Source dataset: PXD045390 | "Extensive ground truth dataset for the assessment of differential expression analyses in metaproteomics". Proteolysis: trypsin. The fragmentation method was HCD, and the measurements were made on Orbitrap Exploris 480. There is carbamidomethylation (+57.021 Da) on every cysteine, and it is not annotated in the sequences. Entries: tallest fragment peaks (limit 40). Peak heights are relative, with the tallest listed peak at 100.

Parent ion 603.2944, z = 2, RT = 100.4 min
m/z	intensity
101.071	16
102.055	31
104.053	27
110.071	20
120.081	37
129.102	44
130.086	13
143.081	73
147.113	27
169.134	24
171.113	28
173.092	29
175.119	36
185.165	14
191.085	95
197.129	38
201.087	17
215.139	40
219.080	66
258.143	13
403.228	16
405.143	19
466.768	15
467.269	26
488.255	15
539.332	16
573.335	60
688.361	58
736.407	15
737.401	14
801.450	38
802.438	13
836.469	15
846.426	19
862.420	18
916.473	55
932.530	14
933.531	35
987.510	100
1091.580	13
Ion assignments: 175.119 = y1+, 403.228 = y3+, 573.335 = y5+, 688.361 = y6+, 801.450 = y7+, 916.473 = y8+, 987.510 = y9+, 219.080 = b2+, 405.143 = b4+, 191.085 = a2+, 171.113 = internal GI, 104.053 = imm. M
Peptide: SMADLDGILDR (prob. 0.99)
Modifications: none
Precursor mass error: -1.3 ppm
Bond coverage: 7 of 10
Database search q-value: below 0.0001
Measured neutral mass: 1204.574 Da